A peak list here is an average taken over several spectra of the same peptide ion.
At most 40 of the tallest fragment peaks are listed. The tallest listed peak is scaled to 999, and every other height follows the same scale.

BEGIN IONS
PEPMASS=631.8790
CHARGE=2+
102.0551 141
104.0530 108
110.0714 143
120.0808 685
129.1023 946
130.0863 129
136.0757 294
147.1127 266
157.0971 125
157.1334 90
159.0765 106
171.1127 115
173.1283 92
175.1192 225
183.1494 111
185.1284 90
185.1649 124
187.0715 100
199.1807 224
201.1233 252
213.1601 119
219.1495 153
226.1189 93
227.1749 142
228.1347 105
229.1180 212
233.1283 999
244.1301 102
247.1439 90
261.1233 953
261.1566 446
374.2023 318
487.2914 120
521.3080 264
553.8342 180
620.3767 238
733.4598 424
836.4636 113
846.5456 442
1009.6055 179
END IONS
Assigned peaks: 147.1127: y1 +K, 261.1566: y2 +N, 521.3080: y4 +FL, 620.3767: y5 +V, 733.4598: y6 +I, 846.5456: y7 +I, 1009.6055: y8 +Y, 553.8342: y9++ +P, 157.0971: b2 +GV, 130.0863: y1-NH3, 244.1301: y2-NH3, 129.1023: a2, 185.1649: internal IV-CO, 199.1807: internal II-CO, 213.1601: internal IV, 219.1495: internal VF-CO, 227.1749: internal II, 228.1347: internal LN, 233.1283: internal PY-CO, 247.1439: internal VF, 261.1233: internal PY, 374.2023: internal PYI, 487.2914: internal PYII, 120.0808: imm. F, 136.0757: imm. Y
Candidate sequences:
  GVPYIIVFLNK	almost certain
Elemental formula: C63H99N13O14
Monoisotopic mass: 1261.7434 Da
Share of listed intensity explained: 80%

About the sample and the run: Organism: Escherichia coli. Precursor fragmentation: HCD.